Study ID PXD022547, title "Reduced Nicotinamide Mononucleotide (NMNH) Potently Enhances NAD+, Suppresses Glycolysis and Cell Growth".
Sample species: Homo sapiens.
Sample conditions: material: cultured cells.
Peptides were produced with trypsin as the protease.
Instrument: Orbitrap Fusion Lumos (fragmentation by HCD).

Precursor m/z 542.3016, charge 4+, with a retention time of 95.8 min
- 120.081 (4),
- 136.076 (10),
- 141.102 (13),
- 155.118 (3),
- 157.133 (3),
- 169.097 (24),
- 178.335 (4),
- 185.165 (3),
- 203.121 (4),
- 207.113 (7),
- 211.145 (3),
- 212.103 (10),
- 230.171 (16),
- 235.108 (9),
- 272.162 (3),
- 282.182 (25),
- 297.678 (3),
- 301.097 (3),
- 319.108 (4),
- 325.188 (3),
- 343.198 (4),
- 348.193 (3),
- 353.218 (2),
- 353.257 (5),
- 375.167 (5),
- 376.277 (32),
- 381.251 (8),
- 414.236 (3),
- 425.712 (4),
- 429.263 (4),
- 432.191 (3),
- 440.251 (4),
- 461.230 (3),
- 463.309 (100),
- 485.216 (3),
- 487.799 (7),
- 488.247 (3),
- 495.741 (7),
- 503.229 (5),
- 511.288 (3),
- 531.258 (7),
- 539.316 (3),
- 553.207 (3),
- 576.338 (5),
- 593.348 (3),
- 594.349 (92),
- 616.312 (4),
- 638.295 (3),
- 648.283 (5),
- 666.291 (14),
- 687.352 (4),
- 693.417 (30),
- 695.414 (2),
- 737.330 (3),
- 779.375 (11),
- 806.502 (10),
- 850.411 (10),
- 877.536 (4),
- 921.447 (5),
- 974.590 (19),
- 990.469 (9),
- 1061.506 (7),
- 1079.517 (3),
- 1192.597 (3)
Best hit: YAIC(cam)SALAASALPALVMSK(tmt) (prob. 99%)
Molecular formula: C94[13C]4H165N22[15N]O27S2; Theoretical neutral mass: 2165.1791 Da; Error: -0.8 ppm; Share of listed intensity explained: 82%; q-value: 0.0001; Protein's organism: Homo sapiens; Residues whose order the peaks leave open: Y1-A2, C4-A6, S10-A11
Peak annotations: immonium Y at 136.076, int(PA-CO) at 141.102, int(PA) at 169.097, a2 at 207.113, int(LP) at 211.145, intact tag at 230.171, b2 at 235.108, int(SAL) at 272.162, int(ALP) at 282.182, y3 2+ at 297.678, int(C(cam)SA-H2O) at 301.097, int(C(cam)SA) at 319.108, int(SALA) at 343.198, b3 at 348.193, int(ALPA) at 353.218, y1 at 376.277, int(PALV) at 381.251, int(AIC(cam)S) at 432.191, y2 at 463.309, y7 2+ at 487.799, y3-H2O at 576.338, y3 at 594.349, a6 at 638.295, b6-H2O at 648.283, b6 at 666.291, y4 at 693.417, b7 at 779.375, y5 at 806.502, b8 at 850.411, y6 at 877.536, b9 at 921.447, y7 at 974.590, b10-H2O at 990.469, b11-H2O at 1061.506, b11 at 1079.517, b12 at 1192.597